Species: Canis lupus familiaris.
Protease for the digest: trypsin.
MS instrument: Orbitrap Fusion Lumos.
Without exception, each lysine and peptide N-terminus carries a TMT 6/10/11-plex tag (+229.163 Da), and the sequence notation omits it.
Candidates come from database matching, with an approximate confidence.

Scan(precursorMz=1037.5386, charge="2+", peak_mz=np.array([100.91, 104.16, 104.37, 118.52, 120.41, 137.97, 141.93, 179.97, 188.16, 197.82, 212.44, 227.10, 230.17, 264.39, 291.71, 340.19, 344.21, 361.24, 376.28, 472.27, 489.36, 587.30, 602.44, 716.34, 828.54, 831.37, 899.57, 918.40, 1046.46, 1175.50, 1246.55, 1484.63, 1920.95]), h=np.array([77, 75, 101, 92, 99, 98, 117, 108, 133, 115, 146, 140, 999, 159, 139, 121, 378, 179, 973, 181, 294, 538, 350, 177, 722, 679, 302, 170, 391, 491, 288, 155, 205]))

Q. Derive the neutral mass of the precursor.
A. Computed: 2073.063 Da. Method: (m/z − 1.00728) × 2.

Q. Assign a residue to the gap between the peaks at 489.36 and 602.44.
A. The spacing comes out at 113.08. That corresponds to leucine or isoleucine (L/I), residue mass 113.08.

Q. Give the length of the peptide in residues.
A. 14 residues in total.

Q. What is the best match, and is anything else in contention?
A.
* NQDEDSQEAPELLK (prob. 99%)

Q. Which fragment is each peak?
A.
m/z 227.10: internal PE
m/z 230.17: whole tag
m/z 340.19: internal PEL
m/z 344.21: b1+
m/z 376.28: y1+
m/z 472.27: b2+
m/z 489.36: y2+
m/z 587.30: b3+
m/z 602.44: y3+
m/z 716.34: b4+
m/z 828.54: y5+
m/z 831.37: b5+
m/z 899.57: y6+
m/z 918.40: b6+
m/z 1046.46: b7+
m/z 1175.50: b8+
m/z 1246.55: b9+

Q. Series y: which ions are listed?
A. y1, y2, y3, y5 and y6.